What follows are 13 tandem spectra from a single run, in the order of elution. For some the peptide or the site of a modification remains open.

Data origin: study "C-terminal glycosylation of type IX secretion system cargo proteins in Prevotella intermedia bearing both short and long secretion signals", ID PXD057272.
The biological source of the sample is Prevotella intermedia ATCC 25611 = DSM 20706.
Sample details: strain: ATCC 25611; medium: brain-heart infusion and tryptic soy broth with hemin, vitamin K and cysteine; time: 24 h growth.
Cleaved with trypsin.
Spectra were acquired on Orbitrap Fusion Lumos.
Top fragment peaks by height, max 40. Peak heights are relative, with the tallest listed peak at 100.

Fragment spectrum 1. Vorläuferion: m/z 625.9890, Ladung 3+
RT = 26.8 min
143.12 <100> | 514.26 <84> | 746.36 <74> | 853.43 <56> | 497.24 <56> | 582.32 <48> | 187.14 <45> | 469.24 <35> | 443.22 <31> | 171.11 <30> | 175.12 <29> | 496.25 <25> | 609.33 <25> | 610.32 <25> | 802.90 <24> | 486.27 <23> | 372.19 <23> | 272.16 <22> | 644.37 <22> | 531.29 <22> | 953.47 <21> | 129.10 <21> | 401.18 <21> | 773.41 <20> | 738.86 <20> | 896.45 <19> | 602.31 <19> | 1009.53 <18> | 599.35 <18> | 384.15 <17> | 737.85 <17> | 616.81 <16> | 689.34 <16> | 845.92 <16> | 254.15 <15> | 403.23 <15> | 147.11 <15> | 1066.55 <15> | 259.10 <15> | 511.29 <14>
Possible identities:
- GITINSSHIEYETAK[Carbamidomethyl]R | 40%
- GITINSSH[Carbamidomethyl]IEYETAKR | 35%
Ion assignments under the best match: 143.12: a2; 171.11: b2; 175.12: y1; 254.15: b3-H2O; 272.16: b3; 602.31: y9^2; 689.34: y11^2; 737.85: y12-NH3^2; 746.36: y12^2; 802.90: y13^2; 853.43: y14^2; 953.47: y7; 1066.55: y8

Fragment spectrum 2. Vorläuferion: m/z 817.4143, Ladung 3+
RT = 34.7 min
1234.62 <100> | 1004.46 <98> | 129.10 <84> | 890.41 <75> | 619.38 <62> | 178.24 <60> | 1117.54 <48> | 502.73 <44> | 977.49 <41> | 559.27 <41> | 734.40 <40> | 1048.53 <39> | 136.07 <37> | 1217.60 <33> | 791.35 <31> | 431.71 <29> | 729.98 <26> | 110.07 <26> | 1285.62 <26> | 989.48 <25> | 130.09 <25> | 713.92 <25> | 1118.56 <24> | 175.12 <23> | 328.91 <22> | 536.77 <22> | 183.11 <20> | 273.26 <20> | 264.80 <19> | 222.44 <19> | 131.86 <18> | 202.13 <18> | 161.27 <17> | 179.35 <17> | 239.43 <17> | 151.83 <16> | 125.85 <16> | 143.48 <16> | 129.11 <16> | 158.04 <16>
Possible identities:
- TYAHFNGVNLVSVANEN[Deamidated]GVTSKK | 90%
Monoisotopic mass: 2449.2238 Da; Mass error: -1.1 ppm
Ion assignments: 110.07: imm(H); 129.10: y1-H2O; 130.09: y1-NH3; 136.07: imm(Y); 502.73: b9^2; 559.27: b10^2; 619.38: y6; 734.40: y7; 791.35: b7; 890.41: b8; 977.49: y9; 1004.46: b9; 1048.53: y10; 1117.54: b10; 1217.60: y12-NH3; 1234.62: y12; 1285.62: b12-H2O

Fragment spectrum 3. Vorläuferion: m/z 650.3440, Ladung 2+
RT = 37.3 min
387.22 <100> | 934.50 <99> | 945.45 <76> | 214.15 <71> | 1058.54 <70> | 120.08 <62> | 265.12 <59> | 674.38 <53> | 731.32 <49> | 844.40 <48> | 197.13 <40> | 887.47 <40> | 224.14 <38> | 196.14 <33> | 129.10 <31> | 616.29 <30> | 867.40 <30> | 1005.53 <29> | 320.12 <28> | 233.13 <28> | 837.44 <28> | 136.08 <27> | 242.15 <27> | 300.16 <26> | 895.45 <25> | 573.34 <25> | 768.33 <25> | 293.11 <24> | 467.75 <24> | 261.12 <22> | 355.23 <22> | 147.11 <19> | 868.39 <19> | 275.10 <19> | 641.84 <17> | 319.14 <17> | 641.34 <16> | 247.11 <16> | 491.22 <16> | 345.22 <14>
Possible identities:
- QLLTLDNDPE[Methyl]K | 90%
Monoisotopic mass: 1298.6718 Da; Mass error: +1.3 ppm
Ion assignments: 129.10: y1-H2O; 147.11: y1; 214.15: a2; 224.14: b2-H2O; 242.15: b2; 355.23: b3; 387.22: y3; 616.29: y5; 641.34: prec-H2O^2; 641.84: prec-H2O^2 isotope; 731.32: y6; 844.40: y7; 895.45: b8-H2O; 945.45: y8; 1058.54: y9

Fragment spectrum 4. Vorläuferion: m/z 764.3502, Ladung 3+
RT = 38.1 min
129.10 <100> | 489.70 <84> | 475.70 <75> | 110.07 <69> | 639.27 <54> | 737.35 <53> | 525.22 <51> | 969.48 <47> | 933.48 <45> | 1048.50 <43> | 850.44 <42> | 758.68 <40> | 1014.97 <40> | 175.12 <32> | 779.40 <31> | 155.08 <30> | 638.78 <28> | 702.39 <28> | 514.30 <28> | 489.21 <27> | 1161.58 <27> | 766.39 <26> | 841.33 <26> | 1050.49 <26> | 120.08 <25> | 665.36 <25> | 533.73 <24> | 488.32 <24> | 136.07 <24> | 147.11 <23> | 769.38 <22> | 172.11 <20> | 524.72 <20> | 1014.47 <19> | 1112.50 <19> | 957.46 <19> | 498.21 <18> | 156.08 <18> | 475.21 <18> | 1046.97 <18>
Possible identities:
- QADEEREHALDMANYLETR | 40%
Ion assignments: 110.07: imm(H); 136.07: imm(Y); 172.11: a2; 175.12: y1; 489.21: b8-H2O^2; 489.70: b8-NH3^2; 498.21: b8^2; 524.72: b9-H2O^2; 525.22: b9-NH3^2; 533.73: b9^2; 638.78: b11-H2O^2; 639.27: b11-NH3^2; 758.68: prec-NH3^3; 841.33: b7-NH3; 1112.50: y9

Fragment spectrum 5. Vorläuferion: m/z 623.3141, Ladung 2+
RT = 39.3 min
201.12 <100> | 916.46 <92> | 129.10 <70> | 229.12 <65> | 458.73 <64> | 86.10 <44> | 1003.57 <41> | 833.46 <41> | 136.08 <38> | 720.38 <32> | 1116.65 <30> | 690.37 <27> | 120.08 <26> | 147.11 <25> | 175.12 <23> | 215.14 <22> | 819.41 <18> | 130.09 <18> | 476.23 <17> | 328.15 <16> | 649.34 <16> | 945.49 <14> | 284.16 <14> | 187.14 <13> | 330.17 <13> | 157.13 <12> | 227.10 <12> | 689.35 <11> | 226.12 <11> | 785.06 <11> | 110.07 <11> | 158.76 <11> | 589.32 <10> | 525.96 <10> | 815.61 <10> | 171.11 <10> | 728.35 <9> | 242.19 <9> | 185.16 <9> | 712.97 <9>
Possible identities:
- DLTPETLEE[Methyl]GK | 45%
- DLTPETLE[Methyl]EGK | 40%
Ion assignments under the best match: 86.10: imm(L/I); 129.10: y1-H2O; 130.09: y1-NH3; 147.11: y1; 187.14: internal-LT-CO; 201.12: a2; 215.14: internal-LT; 227.10: internal-PE; 229.12: b2; 328.15: internal-TPE; 330.17: b3; 458.73: y8^2; 476.23: y4; 589.32: y5; 690.37: y6; 819.41: y7; 916.46: y8

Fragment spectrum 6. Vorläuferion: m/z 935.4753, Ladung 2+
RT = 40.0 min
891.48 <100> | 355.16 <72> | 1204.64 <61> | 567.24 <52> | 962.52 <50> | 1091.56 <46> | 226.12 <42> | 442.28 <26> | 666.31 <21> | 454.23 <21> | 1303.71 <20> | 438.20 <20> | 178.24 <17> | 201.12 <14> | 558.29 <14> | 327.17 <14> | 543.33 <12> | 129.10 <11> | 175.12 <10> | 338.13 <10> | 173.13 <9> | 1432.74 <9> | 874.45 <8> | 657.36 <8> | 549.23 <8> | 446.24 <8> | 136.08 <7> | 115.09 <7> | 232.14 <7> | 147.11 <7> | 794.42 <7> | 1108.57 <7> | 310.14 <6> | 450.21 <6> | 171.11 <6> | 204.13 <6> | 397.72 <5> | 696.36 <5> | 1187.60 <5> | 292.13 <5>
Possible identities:
- [Glu->pyro-Glu]-ETPQEVLEAPHNTPIGR | 75%
Ion assignments: 171.11: internal-IG; 175.12: y1; 226.12: internal-PQ; 232.14: y2; 292.13: b3-H2O; 310.14: b3; 327.17: internal-TPQ; 355.16: internal-PQE; 438.20: b4; 442.28: y4; 446.24: y8^2; 450.21: internal-PHNT; 454.23: internal-PQEV; 543.33: y5; 549.23: b5-H2O; 567.24: b5; 657.36: y6; 666.31: b6; 696.36: internal-PQEVLE; 794.42: y7; 874.45: y8-NH3; 891.48: y8; 962.52: y9; 1091.56: y10; 1204.64: y11; 1303.71: y12; 1432.74: y13

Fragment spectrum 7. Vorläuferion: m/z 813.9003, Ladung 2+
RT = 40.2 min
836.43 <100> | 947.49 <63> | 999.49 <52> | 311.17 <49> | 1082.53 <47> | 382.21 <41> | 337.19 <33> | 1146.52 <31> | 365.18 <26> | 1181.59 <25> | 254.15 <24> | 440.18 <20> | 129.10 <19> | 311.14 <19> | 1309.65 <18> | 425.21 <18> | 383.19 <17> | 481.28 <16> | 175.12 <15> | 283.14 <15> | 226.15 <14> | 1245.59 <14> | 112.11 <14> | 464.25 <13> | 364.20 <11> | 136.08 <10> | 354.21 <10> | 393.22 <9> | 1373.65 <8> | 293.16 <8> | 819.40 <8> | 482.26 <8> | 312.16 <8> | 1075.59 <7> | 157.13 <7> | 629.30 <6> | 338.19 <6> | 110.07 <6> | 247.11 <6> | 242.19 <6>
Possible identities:
- [Delta:H(2)C(2)]-INGAVM[Oxidation]YPNTVSYR | 85%
Monoisotopic mass: 1625.7872 Da; Mass error: -0.7 ppm
Ion assignments: 112.11: a1; 136.08: imm(Y); 175.12: y1; 226.15: a2; 247.11: internal-VM[Oxidation]; 254.15: b2; 293.16: b3-H2O; 311.17: b3; 338.19: y2; 354.21: a4; 364.20: b4-H2O; 365.18: b4-NH3; 382.21: b4; 425.21: y3; 464.25: b5-NH3; 481.28: b5; 819.40: y7-NH3; 836.43: y7; 999.49: y8; 1082.53: y9-CH4SO; 1146.52: y9; 1181.59: y10-CH4SO; 1245.59: y10; 1309.65: y12-CH4SO; 1373.65: y12

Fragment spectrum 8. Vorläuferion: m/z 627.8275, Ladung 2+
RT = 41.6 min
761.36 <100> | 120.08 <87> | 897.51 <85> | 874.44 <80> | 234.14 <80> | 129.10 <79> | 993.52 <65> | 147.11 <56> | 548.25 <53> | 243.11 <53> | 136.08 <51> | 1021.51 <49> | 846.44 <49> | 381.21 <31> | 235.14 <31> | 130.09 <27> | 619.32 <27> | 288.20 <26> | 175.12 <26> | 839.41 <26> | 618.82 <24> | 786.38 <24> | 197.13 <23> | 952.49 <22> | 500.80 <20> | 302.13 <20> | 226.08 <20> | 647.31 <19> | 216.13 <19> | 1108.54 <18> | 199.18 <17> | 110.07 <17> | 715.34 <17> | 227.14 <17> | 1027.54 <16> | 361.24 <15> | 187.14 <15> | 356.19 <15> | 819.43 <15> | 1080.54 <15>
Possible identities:
- [Acetyl]-RSFDVNLFSK | 60%
Ion assignments: 120.08: imm(F); 129.10: y1-H2O; 130.09: y1-NH3; 147.11: y1; 216.13: y2-H2O; 234.14: y2; 381.21: y3; 548.25: b4; 618.82: prec-H2O^2; 619.32: prec-NH3^2; 647.31: b5; 761.36: b6; 846.44: a7; 874.44: b7; 1021.51: b8; 1080.54: a9; 1108.54: b9

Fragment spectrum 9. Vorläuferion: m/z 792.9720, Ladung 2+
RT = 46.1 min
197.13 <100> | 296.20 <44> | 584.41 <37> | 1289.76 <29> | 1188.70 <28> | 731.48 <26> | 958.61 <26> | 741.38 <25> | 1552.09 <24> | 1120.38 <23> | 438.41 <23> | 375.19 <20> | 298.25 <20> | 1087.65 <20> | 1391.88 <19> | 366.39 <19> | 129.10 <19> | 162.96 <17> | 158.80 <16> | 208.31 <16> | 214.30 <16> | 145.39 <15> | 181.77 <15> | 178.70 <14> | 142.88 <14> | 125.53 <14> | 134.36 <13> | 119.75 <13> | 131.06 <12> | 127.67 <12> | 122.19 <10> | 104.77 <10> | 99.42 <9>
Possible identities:
- [Delta:H(2)C(2)]-IGVTTENIFPVIKK | 90%
Monoisotopic mass: 1583.9287 Da; Mass error: +0.5 ppm
Ion assignments: 129.10: y1-H2O; 197.13: b2; 296.20: b3; 584.41: y5; 731.48: y6; 741.38: b7; 958.61: y8; 1087.65: y9; 1188.70: y10; 1289.76: y11

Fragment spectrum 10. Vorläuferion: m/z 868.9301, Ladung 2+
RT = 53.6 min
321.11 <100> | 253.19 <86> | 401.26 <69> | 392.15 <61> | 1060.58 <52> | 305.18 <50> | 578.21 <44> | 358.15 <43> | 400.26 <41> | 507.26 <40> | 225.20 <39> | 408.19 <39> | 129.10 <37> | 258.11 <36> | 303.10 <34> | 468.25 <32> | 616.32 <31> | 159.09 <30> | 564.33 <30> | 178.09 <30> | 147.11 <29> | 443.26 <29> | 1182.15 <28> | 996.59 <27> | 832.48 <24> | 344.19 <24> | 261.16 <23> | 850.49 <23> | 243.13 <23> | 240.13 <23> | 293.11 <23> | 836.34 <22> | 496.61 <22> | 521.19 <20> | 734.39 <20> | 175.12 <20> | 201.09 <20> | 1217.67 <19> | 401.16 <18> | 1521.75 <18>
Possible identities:
- [Acetyl]-YDAEGVGGVLNIVM[Oxidation]NK | 90%
Monoisotopic mass: 1735.8451 Da; Mass error: +0.3 ppm
Ion assignments: 129.10: y1-H2O; 147.11: y1; 178.09: a1; 258.11: internal-AEG; 261.16: y2; 293.11: a2; 303.10: b2-H2O; 321.11: b2; 344.19: y3-CH4SO; 392.15: b3; 408.19: y3; 443.26: y4-CH4SO; 507.26: y4; 521.19: b4; 578.21: b5; 734.39: y6; 996.59: y10-CH4SO; 1060.58: y10

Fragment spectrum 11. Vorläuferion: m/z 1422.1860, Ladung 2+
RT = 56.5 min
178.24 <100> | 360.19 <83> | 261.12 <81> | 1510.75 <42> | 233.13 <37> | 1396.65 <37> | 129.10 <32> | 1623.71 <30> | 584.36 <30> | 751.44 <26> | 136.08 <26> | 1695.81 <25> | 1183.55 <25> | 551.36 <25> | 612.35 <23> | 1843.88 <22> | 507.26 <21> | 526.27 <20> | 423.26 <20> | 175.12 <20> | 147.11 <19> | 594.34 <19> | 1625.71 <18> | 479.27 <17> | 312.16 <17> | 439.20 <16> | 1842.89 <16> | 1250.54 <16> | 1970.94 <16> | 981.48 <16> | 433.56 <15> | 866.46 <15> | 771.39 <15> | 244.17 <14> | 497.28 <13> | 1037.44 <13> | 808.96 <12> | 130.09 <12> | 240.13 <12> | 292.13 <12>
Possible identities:
- TTPYVFYQFWLNVSDDDAEKYIK selected as M+1 | 99%
Monoisotopic mass: 2841.3538 Da
Ion assignments: 129.10: y1-H2O; 130.09: y1-NH3; 136.08: imm(Y); 147.11: y1; 360.19: internal-PYV; 423.26: y3; 439.20: internal-FYQ; 507.26: internal-PYVF; 551.36: y4; 751.44: y6; 866.46: y7; 981.48: y8; 1183.55: y10; 1396.65: y12; 1695.81: y14; 1842.89: y15; 1843.88: b15-H2O; 1970.94: y16

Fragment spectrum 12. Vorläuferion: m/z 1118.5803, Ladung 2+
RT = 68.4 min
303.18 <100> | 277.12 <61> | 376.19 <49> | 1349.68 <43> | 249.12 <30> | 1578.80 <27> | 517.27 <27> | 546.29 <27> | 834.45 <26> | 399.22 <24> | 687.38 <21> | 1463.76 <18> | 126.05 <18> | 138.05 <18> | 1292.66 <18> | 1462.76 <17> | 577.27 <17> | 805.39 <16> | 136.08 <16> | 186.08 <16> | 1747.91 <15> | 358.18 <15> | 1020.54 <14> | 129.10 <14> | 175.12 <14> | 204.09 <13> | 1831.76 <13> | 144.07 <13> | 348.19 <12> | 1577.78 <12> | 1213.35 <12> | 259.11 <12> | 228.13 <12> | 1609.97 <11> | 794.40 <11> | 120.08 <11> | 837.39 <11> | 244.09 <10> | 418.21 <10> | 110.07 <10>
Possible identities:
- [Acetyl]-SFVIGLDLGGTNSVFGIVDQR | 80%
Ion assignments: 120.08: imm(F); 175.12: y1; 228.13: internal-LGG; 244.09: internal-DQ; 249.12: a2; 259.11: b2-H2O; 277.12: b2; 303.18: y2; 348.19: a3; 358.18: b3-H2O; 376.19: b3; 399.22: internal-IGLD; 418.21: y3; 517.27: y4; 546.29: b5; 687.38: y6; 834.45: y7; 1020.54: y9; 1292.66: y12; 1349.68: y13; 1462.76: y14; 1463.76: y14 isotope; 1577.78: y15; 1747.91: y17

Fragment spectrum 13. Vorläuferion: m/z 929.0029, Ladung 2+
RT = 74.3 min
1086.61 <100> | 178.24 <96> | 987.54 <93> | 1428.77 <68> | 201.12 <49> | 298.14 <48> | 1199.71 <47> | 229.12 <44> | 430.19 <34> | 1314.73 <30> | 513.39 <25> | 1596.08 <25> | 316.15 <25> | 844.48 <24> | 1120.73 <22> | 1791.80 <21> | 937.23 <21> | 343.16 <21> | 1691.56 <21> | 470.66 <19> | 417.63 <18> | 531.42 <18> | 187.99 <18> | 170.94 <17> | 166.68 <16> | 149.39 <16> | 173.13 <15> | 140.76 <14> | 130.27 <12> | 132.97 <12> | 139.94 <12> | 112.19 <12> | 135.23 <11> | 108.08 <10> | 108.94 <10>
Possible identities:
- DLSLNDIVE[Methyl]DIATVVAR | 90%
Monoisotopic mass: 1855.9891 Da; Mass error: +1.2 ppm
Ion assignments: 201.12: a2; 229.12: b2; 298.14: b3-H2O; 316.15: b3; 343.16: internal-LND; 430.19: internal-SLND; 844.48: y8; 987.54: y9; 1086.61: y10; 1199.71: y11; 1314.73: y12; 1428.77: y13